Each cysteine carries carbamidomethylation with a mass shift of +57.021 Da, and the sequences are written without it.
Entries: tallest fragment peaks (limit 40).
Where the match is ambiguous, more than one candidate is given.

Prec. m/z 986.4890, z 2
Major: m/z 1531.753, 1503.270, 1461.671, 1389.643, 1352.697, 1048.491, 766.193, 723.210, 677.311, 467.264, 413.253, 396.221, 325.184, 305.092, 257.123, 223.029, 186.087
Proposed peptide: AALGGAAAGGGGLAASAATGDGAEK
Confidence: 60%
Precursor neutral mass: 1970.963 Da
Peaks accounted for:
- 1389.643: y17
- 1048.491: y12
- 1531.753: y19
- 186.087: internal GGA
- 257.123: internal GGAA
- 677.311: y7

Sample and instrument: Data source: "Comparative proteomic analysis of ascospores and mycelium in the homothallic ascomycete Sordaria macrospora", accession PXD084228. Source species: Sordaria macrospora. The study compares the proteomes of wild-type Sordaria macrospora sexual spores (ascospores) and vegetative mycelium to understand spore stress resistance. Three biological replicates per stage were analysed by label-free quantitative LC-MS after gel fractionation of each sample. Cleaved with trypsin. MS/MS on Q Exactive HF, fragmentation by HCD.